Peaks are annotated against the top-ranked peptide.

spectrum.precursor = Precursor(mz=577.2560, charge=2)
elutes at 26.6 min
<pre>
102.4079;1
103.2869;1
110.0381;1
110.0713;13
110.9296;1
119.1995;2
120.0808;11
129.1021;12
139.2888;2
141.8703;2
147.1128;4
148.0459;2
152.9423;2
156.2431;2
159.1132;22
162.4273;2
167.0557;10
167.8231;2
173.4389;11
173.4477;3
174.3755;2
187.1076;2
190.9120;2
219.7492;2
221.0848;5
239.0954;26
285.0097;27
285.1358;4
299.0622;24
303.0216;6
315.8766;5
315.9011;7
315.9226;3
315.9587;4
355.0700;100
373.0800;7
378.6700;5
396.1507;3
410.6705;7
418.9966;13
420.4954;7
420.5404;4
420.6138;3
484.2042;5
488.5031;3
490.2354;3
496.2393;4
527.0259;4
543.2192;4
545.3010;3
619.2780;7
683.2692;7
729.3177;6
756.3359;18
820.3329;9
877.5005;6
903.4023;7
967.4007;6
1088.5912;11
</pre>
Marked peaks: 147.1128 is y1 +K, 683.2692 is y5, 820.3329 is y6 +H, 410.6705 is y6(2+), 967.4007 is y7 +F, 484.2042 is y7(2+), 187.1076 is b2 +SV, 729.3177 is b6, 129.1021 is y1-H2O, 490.2354 is y4-CH4SO, 619.2780 is y5-CH4SO, 756.3359 is y6-CH4SO, 378.6700 is y6-CH4SO(2+), 903.4023 is y7-CH4SO, 159.1132 is a2, 110.0713 is Imm-H, 120.0808 is Imm-F
Rank 1: SVFHEEMM[Oxidation]K [50%]; or SVFHEEM[Oxidation]MK [50%]
These differ only in where the modification sits.
Source protein: Tubby-related protein 3 (TULP3, O75386); Protein positions: 14-22; Organism: Homo sapiens

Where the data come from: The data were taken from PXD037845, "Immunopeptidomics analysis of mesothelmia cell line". Material from Homo sapiens was analysed. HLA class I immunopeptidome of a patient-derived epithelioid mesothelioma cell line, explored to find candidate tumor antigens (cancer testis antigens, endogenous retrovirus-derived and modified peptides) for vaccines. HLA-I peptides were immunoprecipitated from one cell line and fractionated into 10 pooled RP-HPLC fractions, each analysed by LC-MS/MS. The peptides were analyzed without enzymatic digestion. Instrument used: Orbitrap Fusion.